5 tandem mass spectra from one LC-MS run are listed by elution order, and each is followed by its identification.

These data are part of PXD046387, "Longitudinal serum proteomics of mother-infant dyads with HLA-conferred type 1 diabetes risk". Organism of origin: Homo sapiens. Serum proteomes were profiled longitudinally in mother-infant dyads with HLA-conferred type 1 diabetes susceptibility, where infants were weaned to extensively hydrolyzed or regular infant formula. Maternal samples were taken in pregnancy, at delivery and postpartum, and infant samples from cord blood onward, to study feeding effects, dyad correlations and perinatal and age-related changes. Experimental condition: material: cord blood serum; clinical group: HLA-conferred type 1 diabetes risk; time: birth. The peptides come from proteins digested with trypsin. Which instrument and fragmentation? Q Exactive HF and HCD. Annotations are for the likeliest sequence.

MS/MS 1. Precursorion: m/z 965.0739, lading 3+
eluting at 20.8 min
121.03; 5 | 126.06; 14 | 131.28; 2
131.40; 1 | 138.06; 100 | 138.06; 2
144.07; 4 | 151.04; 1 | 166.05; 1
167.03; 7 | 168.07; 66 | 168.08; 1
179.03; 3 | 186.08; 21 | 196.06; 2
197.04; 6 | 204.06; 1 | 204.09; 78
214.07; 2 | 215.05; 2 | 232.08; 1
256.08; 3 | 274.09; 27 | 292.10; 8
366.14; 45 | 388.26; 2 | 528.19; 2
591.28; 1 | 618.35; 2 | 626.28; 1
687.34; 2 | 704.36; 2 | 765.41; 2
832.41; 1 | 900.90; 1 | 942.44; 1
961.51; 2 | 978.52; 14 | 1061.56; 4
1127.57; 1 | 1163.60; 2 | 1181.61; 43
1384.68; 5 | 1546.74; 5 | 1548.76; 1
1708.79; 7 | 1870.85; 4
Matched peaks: y3 +IQK at 388.26 | y5 +TE at 618.35 | y6 +F at 765.41 | b5 at 591.28 | b6 +I at 704.36 | b7 +Q at 832.41 | b6-NH3 at 687.34 | HexNAc fragment oxonium at 138.06 | HexNAc fragment oxonium at 144.07 | HexNAc-2H2O oxonium at 168.07 | HexNAc-H2O oxonium at 186.08 | HexNAc oxonium at 204.09 | NeuAc-H2O oxonium at 274.09 | NeuAc oxonium at 292.10 | HexHexNAc oxonium at 366.14 | Hex2HexNAc oxonium at 528.19 | Y0 at 978.52 | Y1 at 1181.61 | Y2 at 1384.68 | Y3 at 1546.74 | Y4 at 1708.79 | Y5 at 1870.85
Top candidate: VN[Glycan:HexNAc4Hex5NeuAc1]FTEIQK selected as M+1 (prob. 0.90)

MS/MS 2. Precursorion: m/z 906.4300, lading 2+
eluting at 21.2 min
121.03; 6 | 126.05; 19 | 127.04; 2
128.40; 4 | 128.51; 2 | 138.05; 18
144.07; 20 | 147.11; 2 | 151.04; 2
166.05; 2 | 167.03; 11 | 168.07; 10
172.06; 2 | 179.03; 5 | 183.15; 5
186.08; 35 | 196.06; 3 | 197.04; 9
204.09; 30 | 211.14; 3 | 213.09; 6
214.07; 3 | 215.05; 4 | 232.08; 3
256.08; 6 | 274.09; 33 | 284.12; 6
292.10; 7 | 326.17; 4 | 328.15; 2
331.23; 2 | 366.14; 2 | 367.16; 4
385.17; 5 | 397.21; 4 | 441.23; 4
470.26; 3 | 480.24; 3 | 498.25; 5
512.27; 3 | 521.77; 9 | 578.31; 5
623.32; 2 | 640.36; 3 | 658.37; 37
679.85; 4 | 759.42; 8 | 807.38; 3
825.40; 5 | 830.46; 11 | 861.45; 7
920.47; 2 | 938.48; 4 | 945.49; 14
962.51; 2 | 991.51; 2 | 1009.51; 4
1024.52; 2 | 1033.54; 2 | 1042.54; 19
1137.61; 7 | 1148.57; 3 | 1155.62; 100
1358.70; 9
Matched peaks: y1 +K at 147.11 | y3 +LA at 331.23 | y6 +PTE at 658.37 | y7 +T at 759.42 | y8 +A at 830.46 | y9 +D at 945.49 | y10 +P at 1042.54 | y10++ at 521.77 | b2 +LP at 211.14 | b3 +D at 326.17 | b4 +A at 397.21 | b5 +T at 498.25 | b8 +PTE at 825.40 | b9 +L at 938.48 | b10 +A at 1009.51 | y6-H2O at 640.36 | y10-H2O at 1024.52 | b5-H2O at 480.24 | b8-H2O at 807.38 | b9-H2O at 920.47 | b10-H2O at 991.51 | a2 at 183.15 | a5 at 470.26 | HexNAc fragment oxonium at 138.05 | HexNAc fragment oxonium at 144.07 | HexNAc-2H2O oxonium at 168.07 | HexNAc-H2O oxonium at 186.08 | HexNAc oxonium at 204.09 | NeuAc-H2O oxonium at 274.09 | NeuAc oxonium at 292.10 | HexHexNAc oxonium at 366.14 | Y0++ at 578.31 | Y1++ at 679.85 | Y0 at 1155.62 | Y1 at 1358.70 | internal PD at 213.09 | internal PDA at 284.12 | internal PTE at 328.15 | internal PDAT at 385.17 | internal PTEL at 441.23 | internal PTELA at 512.27
Top candidate: LPDATPTELAK, carrying O-linked sugar of composition HexNAc1Hex1NeuAc1 (+656.228 Da) at an undetermined site (prob. 0.90)

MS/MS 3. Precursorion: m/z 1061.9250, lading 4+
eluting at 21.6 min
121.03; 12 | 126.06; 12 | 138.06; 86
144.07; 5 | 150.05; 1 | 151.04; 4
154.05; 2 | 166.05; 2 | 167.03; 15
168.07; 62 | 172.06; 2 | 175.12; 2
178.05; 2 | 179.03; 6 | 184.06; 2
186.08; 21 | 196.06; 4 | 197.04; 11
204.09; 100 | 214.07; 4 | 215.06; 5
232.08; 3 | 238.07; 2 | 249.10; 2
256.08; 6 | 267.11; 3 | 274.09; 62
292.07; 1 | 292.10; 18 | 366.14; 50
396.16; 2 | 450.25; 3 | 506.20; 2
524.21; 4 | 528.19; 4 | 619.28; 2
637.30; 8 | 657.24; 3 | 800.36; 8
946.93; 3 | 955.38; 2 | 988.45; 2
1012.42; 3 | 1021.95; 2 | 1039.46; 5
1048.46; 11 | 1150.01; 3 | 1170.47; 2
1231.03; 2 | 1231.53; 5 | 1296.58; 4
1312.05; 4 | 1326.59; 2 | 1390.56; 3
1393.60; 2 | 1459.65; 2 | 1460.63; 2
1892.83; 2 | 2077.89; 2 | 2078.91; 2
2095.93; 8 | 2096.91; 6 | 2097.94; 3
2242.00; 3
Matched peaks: y1 +R at 175.12 | y3 +FQ at 450.25 | b2 +EH at 267.11 | b3 +E at 396.16 | b5 +GA at 524.21 | b6 +I at 637.30 | b7 +Y at 800.36 | b2-H2O at 249.10 | b5-H2O at 506.20 | b6-H2O at 619.28 | HexNAc fragment oxonium at 138.06 | HexNAc fragment oxonium at 144.07 | HexNAc-2H2O oxonium at 168.07 | HexNAc-H2O oxonium at 186.08 | HexNAc oxonium at 204.09 | NeuAc-H2O oxonium at 274.09 | NeuAc oxonium at 292.10 | HexHexNAc oxonium at 366.14 | Hex2HexNAc oxonium at 528.19 | HexHexNAcNeuAc oxonium at 657.24 | Y0++ at 946.93 | Y1++ at 1048.46 | Y2++ at 1150.01 | Y3++ at 1231.03 | Y4++ at 1312.05 | Y0 at 1892.83 | Y1 at 2095.93 | Y3++ M+1 at 1231.53
Top candidate: EHEGAIYPDN[Glycan:HexNAc4Hex5Fuc1NeuAc2]TTDFQR selected as M+1 (prob. 0.90)

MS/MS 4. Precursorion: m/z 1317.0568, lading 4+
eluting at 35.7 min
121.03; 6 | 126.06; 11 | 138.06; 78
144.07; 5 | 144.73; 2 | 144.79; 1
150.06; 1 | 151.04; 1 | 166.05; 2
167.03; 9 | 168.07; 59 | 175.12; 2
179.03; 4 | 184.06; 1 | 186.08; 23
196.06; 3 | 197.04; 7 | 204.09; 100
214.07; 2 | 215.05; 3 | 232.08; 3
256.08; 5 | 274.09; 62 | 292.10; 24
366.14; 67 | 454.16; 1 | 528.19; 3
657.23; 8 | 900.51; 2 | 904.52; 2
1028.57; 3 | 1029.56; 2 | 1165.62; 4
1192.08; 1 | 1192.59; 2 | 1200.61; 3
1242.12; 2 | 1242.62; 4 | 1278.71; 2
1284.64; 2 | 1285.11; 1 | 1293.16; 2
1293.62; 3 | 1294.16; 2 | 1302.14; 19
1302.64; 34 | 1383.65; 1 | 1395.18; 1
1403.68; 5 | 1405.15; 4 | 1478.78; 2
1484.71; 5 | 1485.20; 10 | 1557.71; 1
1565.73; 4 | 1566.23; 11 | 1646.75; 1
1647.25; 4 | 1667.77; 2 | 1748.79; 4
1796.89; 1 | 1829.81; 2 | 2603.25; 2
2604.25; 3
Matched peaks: y1 +R at 175.12 | y7 at 900.51 | y8 +Q at 1028.57 | y9 +H at 1165.62 | y10 +I at 1278.71 | y12 +AE at 1478.78 | HexNAc fragment oxonium at 138.06 | HexNAc fragment oxonium at 144.07 | HexNAc-2H2O oxonium at 168.07 | HexNAc-H2O oxonium at 186.08 | HexNAc oxonium at 204.09 | HexHexNAc oxonium at 366.14 | Hex2HexNAc oxonium at 528.19 | Y0++ at 1200.61 | Y1++ at 1302.14 | Y2++ at 1403.68 | Y3++ at 1484.71 | Y4++ at 1565.73 | Y5++ at 1646.75 | Y1 at 2603.25 | Y1++ M+1 at 1302.64 | Y3++ M+1 at 1485.20 | Y4++ M+1 at 1566.23 | Y5++ M+1 at 1647.25 | Y1 M+1 at 2604.25
Top candidate: FNLTETSEAEIHQSFQHLLR carrying about 2864 Da of N-glycan of unsettled composition, taking the precursor as the M+1 isotope peak (prob. 0.90)

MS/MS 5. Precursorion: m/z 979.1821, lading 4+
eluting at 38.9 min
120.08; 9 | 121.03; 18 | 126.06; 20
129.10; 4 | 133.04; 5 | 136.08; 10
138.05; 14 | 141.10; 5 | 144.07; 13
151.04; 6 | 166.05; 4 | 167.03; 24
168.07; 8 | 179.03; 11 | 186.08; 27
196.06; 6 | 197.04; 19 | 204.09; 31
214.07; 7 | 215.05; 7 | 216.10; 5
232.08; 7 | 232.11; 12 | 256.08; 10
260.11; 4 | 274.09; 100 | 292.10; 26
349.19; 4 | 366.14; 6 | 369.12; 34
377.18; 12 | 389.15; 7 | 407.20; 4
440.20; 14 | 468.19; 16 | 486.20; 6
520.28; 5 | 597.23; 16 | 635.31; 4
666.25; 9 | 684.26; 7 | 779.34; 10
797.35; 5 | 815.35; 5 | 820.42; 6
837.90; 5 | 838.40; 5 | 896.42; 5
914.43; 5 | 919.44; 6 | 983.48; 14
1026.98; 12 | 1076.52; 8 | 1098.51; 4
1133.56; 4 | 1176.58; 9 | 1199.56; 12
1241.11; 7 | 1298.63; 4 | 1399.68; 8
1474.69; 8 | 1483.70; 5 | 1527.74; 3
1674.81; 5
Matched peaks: y3 +MEK at 407.20 | y4 +L at 520.28 | y5 +D at 635.31 | y7 +GK at 820.42 | y8 +Y at 983.48 | y9 +D at 1098.51 | y10 +T at 1199.56 | y11 +V at 1298.63 | y12 +T at 1399.68 | y13 +Q at 1527.74 | y14 +F at 1674.81 | y14++ at 837.90 | y15++ +Y at 919.44 | y17++ +SQ at 1026.98 | y18++ +V at 1076.52 | y20++ +SL at 1176.58 | y21++ +E at 1241.11 | b4 at 486.20 | b7 +ESL at 815.35 | b8 +V at 914.43 | y1-H2O at 129.10 | b3-H2O at 369.12 | b4-H2O at 468.19 | b5-H2O at 597.23 | b6-H2O at 684.26 | b7-H2O at 797.35 | b8-H2O at 896.42 | HexNAc fragment oxonium at 138.05 | HexNAc fragment oxonium at 144.07 | HexNAc-2H2O oxonium at 168.07 | HexNAc-H2O oxonium at 186.08 | HexNAc oxonium at 204.09 | NeuAc-H2O oxonium at 274.09 | NeuAc oxonium at 292.10 | HexHexNAc oxonium at 366.14 | Y0++ at 1483.70 | internal SQ at 216.10 | internal C[Carbamidomethyl]V-CO at 232.11 | internal C[Carbamidomethyl]V at 260.11 | internal YGK at 349.19 | internal FQT at 377.18 | internal C[Carbamidomethyl]VE at 389.15 | imm. F at 120.08 | imm. C(cam) at 133.04 | imm. Y at 136.08 | y14++ M+1 at 838.40
Top candidate: EPC[Carbamidomethyl]VESLVSQYFQTVTDYGKDLMEK + O-linked sugar of composition HexNAc1Hex1NeuAc2 (+947.323 Da) (site open) (prob. 0.90)